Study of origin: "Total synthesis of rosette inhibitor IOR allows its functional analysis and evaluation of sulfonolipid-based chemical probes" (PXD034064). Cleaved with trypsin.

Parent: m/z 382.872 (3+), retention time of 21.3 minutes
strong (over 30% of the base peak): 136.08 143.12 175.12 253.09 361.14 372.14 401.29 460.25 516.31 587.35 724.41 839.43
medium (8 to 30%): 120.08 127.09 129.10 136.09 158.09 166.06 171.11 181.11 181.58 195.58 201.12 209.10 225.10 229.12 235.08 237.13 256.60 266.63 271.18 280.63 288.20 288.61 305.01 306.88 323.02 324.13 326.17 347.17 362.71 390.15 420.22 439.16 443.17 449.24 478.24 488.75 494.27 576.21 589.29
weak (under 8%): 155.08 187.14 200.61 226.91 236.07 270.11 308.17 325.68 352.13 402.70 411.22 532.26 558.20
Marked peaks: a2 at 143.12; int. HD at 253.09; y1 at 175.12; y3 at 401.29; y6 at 724.41; y4 at 516.31; y5 at 587.35; y7 at 839.43; y2 at 288.20; int. DI-CO at 201.12; int. HA-CO at 181.11; y8++ at 488.75; y6++ at 362.71; y8+++ at 326.17; y2-NH3 at 271.18; int. DI at 229.12; y1-NH3 at 158.09; int. HD-CO at 225.10; y7++ at 420.22; b2 at 171.11; int. DHA at 324.13; int. HA at 209.10; int. DHAD at 439.16; int. VH at 237.13; int. HDH at 390.15; b5++ at 280.63; y7-H2O++ at 411.22; b3 at 308.17
Top hit: AVHDHADILR (0.99)
Bond coverage: 8 of 9
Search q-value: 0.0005
Source protein: Glutamine synthetase (glnA, A0A918PZ59)
Position in protein: 365-374